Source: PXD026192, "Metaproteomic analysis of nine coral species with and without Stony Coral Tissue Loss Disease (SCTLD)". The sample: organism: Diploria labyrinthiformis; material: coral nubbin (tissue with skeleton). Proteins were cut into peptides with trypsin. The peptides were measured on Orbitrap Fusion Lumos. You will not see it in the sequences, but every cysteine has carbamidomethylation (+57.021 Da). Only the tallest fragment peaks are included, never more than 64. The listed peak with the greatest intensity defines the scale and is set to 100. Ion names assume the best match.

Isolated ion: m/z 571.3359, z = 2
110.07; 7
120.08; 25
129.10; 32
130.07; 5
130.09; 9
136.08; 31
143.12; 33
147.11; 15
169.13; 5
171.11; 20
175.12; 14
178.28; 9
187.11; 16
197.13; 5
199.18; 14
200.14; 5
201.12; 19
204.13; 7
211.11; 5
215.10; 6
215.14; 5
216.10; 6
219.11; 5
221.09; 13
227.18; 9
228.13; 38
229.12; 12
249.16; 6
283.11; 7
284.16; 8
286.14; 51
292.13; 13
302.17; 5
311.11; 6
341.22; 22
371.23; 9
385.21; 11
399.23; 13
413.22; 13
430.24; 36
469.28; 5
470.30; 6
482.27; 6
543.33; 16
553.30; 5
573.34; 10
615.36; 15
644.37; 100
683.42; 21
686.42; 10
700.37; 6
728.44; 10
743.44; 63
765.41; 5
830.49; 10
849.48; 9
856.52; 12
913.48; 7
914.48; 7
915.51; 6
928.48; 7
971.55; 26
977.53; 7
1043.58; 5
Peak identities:
143.12 a2
171.11 b2
175.12 y1
197.13 internal TL-18
201.12 internal VT
215.14 internal TL
229.12 internal ID
286.14 b3
371.23 a4
399.23 b4
413.22 y4-17
430.24 y4
543.33 y5
644.37 y6
743.44 y7
856.52 y8
971.55 y9
Likeliest peptide: GIDLVTLPGTR
Confidence in the match: high
Chemical formula: C50H88N14O16; Calculated mass: 1140.6503 Da; Explained intensity: 47%; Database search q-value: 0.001; Precursor neutral mass: 1140.657 Da